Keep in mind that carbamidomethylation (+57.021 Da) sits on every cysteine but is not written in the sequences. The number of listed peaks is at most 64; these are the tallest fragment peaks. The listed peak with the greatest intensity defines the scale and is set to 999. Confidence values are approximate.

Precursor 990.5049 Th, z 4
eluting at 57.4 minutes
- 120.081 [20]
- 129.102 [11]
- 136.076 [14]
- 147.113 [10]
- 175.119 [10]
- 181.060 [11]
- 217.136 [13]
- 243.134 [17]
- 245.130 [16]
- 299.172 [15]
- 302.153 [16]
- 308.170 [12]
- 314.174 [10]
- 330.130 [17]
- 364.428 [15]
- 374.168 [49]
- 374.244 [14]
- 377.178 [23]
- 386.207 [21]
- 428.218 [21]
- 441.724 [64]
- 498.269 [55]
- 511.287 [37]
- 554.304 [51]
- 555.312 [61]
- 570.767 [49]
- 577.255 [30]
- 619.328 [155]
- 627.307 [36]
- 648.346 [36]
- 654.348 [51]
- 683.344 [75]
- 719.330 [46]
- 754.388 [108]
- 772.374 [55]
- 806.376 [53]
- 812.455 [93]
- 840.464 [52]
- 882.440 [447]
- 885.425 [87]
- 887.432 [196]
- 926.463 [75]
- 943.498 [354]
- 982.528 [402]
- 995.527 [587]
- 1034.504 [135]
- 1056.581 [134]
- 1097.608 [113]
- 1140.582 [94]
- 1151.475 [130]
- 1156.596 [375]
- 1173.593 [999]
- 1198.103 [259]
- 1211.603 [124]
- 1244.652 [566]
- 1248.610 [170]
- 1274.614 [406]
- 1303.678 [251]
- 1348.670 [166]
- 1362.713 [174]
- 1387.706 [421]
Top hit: IGHFVEAQILEALDVDYVDESEVLTPADEIHHINK, 90%
Modified residues: none
Elemental formula: C177H272N44O59
Monoisotopic mass: 3957.9636 Da
Matched intensity: 39%
Bond coverage: 13 of 34
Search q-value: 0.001
Protein: pyridoxal 5'-phosphate synthase (glutamine hydrolyzing) (PPAR00522_LOCUS1067, A0A7S0UN04)
Peak annotations:
- 120.081 [20] "Imm-F"
- 129.102 [11] "y1-H2O"
- 136.076 [14] "Imm-Y"
- 147.113 [10] "y1"
- 175.119 [10] "unassigned"
- 181.060 [11] "unassigned"
- 217.136 [13] "unassigned"
- 243.134 [17] "internal LE"
- 245.130 [16] "unassigned"
- 299.172 [15] "unassigned"
- 302.153 [16] "unassigned"
- 308.170 [12] "b3"
- 314.174 [10] "unassigned"
- 330.130 [17] "internal DVD"
- 364.428 [15] "unassigned"
- 374.168 [49] "unassigned"
- 374.244 [14] "y3"
- 377.178 [23] "unassigned"
- 386.207 [21] "unassigned"
- 428.218 [21] "unassigned"
- 441.724 [64] "b8^2"
- 498.269 [55] "b9^2"
- 511.287 [37] "y4"
- 554.304 [51] "b5"
- 555.312 [61] "unassigned"
- 570.767 [49] "unassigned"
- 577.255 [30] "unassigned"
- 619.328 [155] "b11^2"
- 627.307 [36] "unassigned"
- 648.346 [36] "y5"
- 654.348 [51] "unassigned"
- 683.344 [75] "b6"
- 719.330 [46] "unassigned"
- 754.388 [108] "b7"
- 772.374 [55] "unassigned"
- 806.376 [53] "unassigned"
- 812.455 [93] "unassigned"
- 840.464 [52] "unassigned"
- 882.440 [447] "b8"
- 885.425 [87] "unassigned"
- 887.432 [196] "unassigned"
- 926.463 [75] "unassigned"
- 943.498 [354] "unassigned"
- 982.528 [402] "unassigned"
- 995.527 [587] "b9"
- 1034.504 [135] "unassigned"
- 1056.581 [134] "unassigned"
- 1097.608 [113] "unassigned"
- 1140.582 [94] "unassigned"
- 1151.475 [130] "unassigned"
- 1156.596 [375] "unassigned"
- 1173.593 [999] "y10"
- 1198.103 [259] "unassigned"
- 1211.603 [124] "unassigned"
- 1244.652 [566] "unassigned"
- 1248.610 [170] "unassigned"
- 1274.614 [406] "unassigned"
- 1303.678 [251] "unassigned"
- 1348.670 [166] "unassigned"
- 1362.713 [174] "unassigned"
- 1387.706 [421] "y12"

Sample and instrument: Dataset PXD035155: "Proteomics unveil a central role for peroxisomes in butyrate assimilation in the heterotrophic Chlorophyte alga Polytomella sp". The sample analysed here came from Polytomella sp. SAG 198.80. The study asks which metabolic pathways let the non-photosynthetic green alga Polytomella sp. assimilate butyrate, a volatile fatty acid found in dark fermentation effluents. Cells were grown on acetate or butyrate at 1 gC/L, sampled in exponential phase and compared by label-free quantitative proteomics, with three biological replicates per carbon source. The sample: strain: SAG 198.80; material: cells; medium: HBP medium with butyrate (1 gC/L); time: exponential growth phase. Digested with trypsin. Instrument: Q Exactive HF.